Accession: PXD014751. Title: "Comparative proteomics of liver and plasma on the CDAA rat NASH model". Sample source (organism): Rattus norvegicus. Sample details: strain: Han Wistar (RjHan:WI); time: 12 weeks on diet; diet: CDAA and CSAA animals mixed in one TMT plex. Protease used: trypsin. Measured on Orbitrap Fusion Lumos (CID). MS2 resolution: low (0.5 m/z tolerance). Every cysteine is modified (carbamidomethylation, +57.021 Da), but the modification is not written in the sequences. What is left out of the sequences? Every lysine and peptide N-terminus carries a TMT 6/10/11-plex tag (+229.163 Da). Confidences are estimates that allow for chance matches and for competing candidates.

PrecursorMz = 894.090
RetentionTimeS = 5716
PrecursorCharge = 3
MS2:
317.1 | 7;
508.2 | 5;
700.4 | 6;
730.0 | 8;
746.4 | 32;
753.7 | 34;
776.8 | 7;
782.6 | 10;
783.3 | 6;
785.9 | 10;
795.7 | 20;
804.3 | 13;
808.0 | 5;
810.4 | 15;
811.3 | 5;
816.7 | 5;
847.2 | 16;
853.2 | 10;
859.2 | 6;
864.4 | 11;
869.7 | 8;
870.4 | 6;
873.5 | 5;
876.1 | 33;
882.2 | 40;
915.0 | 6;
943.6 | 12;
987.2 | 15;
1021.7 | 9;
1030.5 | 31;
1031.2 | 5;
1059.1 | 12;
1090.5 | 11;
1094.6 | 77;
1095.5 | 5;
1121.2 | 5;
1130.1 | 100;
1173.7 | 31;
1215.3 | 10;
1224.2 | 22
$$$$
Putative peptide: AVANCQAAQGQYVHTGSSGAASTQS
Est. probability: 0.99
Modified residues: only the fixed ones; Molecular formula: C106[13C]4H175N34[15N]O41S; Share of listed intensity explained: 62%; Cleavages seen: 13 of 24; Order not shown by the fragments: A1-Q6, A7-Y12, Q24-S25
Fragment assignments:
- y3-H2O, 317.1
- b12^2+, 746.4
- b13^2+ or y9, 795.7
- b14^2+, 864.4
- b6, 873.5
- b15^2+, 915.0
- b16^2+, 943.6
- b17^2+, 987.2
- b18-H2O^2+, 1021.7
- b18^2+, 1030.5
- b19^2+, 1059.1
- y12, 1090.5
- b20^2+, 1094.6
- b21-H2O^2+, 1121.2
- b21^2+, 1130.1
- b22^2+, 1173.7
- b23-H2O^2+, 1215.3
- b23^2+, 1224.2